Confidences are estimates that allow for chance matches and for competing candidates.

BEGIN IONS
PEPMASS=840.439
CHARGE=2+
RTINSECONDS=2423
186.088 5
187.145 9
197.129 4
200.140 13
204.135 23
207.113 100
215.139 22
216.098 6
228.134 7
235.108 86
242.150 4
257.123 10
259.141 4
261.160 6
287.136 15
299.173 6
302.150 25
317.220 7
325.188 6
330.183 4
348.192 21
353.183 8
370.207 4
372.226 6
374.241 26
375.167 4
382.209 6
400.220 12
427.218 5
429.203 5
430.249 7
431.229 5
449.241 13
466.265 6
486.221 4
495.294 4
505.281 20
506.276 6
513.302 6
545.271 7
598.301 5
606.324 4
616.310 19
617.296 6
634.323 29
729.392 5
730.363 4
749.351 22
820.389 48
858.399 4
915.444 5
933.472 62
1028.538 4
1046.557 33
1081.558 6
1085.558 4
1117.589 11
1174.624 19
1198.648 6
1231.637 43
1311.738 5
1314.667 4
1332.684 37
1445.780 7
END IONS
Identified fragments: 204.135 y2 +GK, 317.220 y3 +L, 374.241 y4 +G, 505.281 y5 +M, 749.351 y7 +DE, 820.389 y8 +A, 933.472 y9 +L, 1117.589 y11 +AI, 1174.624 y12 +G, 1231.637 y13 +G, 1332.684 y14 +T, 1445.780 y15 +L, 235.108 b2 +SF, 348.192 b3 +L, 449.241 b4 +T, 634.323 b7 +GGA, 1046.557 b11, 617.296 y6-NH3, 1314.667 y14-H2O, 330.183 b3-H2O, 431.229 b4-H2O, 545.271 b6-H2O, 729.392 b8-H2O, 1028.538 b11-H2O, 207.113 a2, 606.324 a7, 186.088 int GGA, 187.145 int LT-CO, 197.129 int LT-H2O, 215.139 int LT, 216.098 int TGG, 228.134 int GLG, 242.150 int GAI, 261.160 int FL, 287.136 int TGGA, 299.173 int GGAI
Possible identities:
  SFLTGGAILADEMGLGK, 0.99
Explained intensity: 79% | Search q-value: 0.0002

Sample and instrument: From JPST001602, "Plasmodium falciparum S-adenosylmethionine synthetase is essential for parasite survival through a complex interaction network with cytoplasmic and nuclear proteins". Sample conditions: organism: Plasmodium falciparum; strain: NF54; extract: streptavidin pull-down of biotinylated proteins; method: nanoLC-MS/MS Orbitrap Exploris 480 DDA positive mode. Protein digestion was performed with trypsin. Fragmented by HCD.